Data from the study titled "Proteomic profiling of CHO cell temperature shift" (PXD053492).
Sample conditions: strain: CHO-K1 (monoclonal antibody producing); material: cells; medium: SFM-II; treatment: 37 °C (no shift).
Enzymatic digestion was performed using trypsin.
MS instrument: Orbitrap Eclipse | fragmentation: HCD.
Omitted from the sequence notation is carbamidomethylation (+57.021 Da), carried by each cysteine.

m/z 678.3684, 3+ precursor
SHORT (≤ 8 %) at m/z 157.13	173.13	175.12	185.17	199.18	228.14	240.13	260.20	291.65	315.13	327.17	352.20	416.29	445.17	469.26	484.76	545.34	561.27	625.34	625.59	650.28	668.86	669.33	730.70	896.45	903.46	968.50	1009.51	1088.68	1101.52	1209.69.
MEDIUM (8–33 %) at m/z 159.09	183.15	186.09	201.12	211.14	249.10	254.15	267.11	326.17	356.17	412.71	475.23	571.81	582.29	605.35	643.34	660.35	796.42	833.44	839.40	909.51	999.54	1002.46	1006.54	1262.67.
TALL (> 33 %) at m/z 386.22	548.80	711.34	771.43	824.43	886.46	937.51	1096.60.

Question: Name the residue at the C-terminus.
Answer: The residue is lysine (K).

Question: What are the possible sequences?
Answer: RAPEQELLPLDPEEIRK [almost certain, 99%]

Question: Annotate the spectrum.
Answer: [(416.29, "y3"), (545.34, "y4"), (771.43, "y6"), (386.22, "y6++"), (886.46, "y7"), (999.54, "y8"), (1096.60, "y9"), (548.80, "y9++"), (1209.69, "y10"), (605.35, "y10++"), (582.29, "b5"), (291.65, "b5++"), (711.34, "b6"), (356.17, "b6++"), (824.43, "b7"), (412.71, "b7++"), (937.51, "b8"), (469.26, "b8++"), (1262.67, "b11"), (909.51, "a8"), (183.15, "int. LP-CO"), (211.14, "int. LP"), (326.17, "int. PLD")]

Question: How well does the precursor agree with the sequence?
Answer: With a calculated m/z of 678.3724, the error comes to -5.9 ppm.

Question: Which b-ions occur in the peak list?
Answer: b5, b6, b7, b8 and b11.